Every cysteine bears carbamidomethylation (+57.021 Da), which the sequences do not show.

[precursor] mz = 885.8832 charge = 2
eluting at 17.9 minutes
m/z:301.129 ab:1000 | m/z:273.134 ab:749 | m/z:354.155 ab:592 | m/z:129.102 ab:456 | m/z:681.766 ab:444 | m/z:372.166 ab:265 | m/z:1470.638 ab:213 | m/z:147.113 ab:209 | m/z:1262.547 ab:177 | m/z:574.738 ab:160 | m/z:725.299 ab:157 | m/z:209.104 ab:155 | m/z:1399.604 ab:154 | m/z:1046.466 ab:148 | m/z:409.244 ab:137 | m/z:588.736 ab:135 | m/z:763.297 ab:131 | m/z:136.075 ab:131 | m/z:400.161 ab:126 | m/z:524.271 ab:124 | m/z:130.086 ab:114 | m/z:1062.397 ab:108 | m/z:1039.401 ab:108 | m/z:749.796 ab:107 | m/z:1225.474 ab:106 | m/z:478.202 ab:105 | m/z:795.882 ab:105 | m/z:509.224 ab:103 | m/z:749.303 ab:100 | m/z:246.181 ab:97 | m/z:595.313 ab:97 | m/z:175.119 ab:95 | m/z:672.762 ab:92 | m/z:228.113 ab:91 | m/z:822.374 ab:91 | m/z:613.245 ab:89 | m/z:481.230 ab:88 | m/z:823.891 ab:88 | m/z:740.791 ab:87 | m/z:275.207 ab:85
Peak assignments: y1 +K (147.11) | y2 +V (246.18) | y3 +Y (409.24) | y4 +D (524.27) | y5 +A (595.31) | y9 (1046.47) | y11 +TD (1262.55) | y12 +H (1399.60) | y13 +A (1470.64) | b2 +HY (301.13) | b3 +A (372.17) | b4 +H (509.22) | b6 +TD (725.30) | b9 +CPG (1039.40) | b10²⁺ +H (588.74) | b12²⁺ +AD (681.77) | b13²⁺ +Y (763.30) | y1-H2O (129.10) | y1-NH3 (130.09) | b3-H2O (354.16) | b12-H2O²⁺ (672.76) | a2 (273.13) | a4 (481.23) | int(AH) (209.10) | int(PGHAD) (478.20) | Imm-Y (136.08)
Peptide: HYAHTDCPGHADYVK
ID confidence: confident, 99%
Elemental formula: C77H107N23O24S
Share of listed intensity explained: 81%
Cleavages seen: 10 of 14
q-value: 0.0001
From protein: Elongation factor Tu, mitochondrial (TUFM, P49411)
Stretches of unproven order: H1-Y2, T5-D6, C7-G9

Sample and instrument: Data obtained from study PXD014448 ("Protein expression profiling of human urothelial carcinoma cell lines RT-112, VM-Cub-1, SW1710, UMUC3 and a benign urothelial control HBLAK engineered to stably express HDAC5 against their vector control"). Source species: Homo sapiens. Recorded for this sample: strain: HBLAK; material: cultured cells; genotype: empty vector control; health: benign urothelial; medium: CnT-Prime epithelial culture medium. Digest: trypsin. Acquisition details: instrument Q Exactive, fragmentation HCD.